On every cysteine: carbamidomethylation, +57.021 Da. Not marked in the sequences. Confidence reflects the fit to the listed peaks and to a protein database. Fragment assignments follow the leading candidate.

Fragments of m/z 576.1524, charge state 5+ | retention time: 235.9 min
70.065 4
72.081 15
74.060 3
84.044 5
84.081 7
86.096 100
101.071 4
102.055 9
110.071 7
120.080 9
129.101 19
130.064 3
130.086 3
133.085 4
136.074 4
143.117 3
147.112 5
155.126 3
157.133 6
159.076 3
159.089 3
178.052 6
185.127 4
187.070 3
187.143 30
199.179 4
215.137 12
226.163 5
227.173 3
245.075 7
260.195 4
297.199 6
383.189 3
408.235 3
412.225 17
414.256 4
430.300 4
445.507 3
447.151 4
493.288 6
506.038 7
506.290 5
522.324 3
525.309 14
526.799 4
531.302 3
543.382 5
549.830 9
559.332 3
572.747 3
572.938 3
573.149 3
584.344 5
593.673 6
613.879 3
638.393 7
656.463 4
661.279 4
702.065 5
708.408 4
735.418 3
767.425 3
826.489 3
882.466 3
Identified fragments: y_1 +K = 147.112, y_1++ = 74.060, y_2 +L = 260.195, y_3++ +L = 187.143, y_4 +G = 430.300, y_5 +L = 543.382, y_6 +I = 656.463, b_7++ = 414.256, b_9++ +SA = 493.288, b_10++ +L = 549.830, b_11++ +K = 613.879, b_17+++ = 593.673, y_1-H2O = 129.101, y_1-NH3 = 130.086, precursor-NH3^5 = 572.747, int. LA-CO = 157.133, int. AS = 159.076, int. LA = 185.127, int. IL-CO = 199.179, int. IL = 227.173, Imm-V = 72.081, Imm-E-H2O = 84.044, Imm-K-NH3 = 84.081, Imm-L/I = 86.096, Imm-E = 102.055, Imm-H = 110.071
Peptide call: RTKKELASALKSALSGHLETVILGLLK
Estimated confidence: 0.90
PTMs: none; Molecular formula: C129H230N36O37; Monoisotopic mass: 2875.7223 Da; Matched intensity: 59%; Bonds covered: 11 of 26; Observed mass: 2875.726 Da

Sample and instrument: The material is from Homo sapiens. Recorded for this sample: strain: U2OS; material: cells; method: SILAC labelling, Q Exactive. The protein sample was treated with trypsin for digestion. Frag. method: HCD.